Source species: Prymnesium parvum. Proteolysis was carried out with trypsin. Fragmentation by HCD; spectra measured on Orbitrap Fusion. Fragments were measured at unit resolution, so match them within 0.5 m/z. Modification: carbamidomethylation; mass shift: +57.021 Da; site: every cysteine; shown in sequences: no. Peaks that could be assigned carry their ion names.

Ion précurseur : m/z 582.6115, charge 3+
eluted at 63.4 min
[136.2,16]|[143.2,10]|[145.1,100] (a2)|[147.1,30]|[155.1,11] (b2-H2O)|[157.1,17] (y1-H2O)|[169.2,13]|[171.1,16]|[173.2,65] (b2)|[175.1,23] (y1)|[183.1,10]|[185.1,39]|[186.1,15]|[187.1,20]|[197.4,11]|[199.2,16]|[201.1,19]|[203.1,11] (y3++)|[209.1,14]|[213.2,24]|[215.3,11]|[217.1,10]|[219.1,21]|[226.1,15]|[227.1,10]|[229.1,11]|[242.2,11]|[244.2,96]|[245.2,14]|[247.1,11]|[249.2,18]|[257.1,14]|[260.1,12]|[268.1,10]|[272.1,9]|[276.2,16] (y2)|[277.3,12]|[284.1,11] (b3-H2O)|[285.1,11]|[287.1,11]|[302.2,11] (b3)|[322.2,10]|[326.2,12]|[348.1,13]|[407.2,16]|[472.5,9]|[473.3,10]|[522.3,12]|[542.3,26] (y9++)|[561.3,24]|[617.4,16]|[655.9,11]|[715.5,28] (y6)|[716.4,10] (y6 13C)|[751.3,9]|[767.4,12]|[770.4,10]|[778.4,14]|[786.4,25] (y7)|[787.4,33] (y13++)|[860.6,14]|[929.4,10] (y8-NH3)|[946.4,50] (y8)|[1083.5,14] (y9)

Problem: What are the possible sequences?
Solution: TAETLFHCAPNVETR
Probability: 99%

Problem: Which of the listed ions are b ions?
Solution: b2 and b3.

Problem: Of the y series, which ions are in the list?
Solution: y1, y2, y3, y6, y7, y8, y9 and y13.

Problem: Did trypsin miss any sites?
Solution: Missed cleavages: none.